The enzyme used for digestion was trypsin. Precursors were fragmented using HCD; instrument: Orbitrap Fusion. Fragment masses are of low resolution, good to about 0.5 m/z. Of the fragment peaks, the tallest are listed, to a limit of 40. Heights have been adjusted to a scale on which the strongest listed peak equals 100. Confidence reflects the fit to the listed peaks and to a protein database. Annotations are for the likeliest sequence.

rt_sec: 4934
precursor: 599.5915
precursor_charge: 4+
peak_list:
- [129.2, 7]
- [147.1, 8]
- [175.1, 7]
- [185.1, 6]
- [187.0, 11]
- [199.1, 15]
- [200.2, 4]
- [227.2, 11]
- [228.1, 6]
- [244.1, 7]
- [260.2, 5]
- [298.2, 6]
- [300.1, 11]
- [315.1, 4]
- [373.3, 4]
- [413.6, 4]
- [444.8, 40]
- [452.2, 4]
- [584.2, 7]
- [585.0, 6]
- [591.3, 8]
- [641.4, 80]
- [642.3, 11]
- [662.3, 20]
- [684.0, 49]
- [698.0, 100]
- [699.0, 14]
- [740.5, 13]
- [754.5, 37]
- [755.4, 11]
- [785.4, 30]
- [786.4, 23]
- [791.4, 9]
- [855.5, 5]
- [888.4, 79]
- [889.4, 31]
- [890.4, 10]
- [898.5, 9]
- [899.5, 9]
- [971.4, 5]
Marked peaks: no ion series assigned
Best hit: no reliable match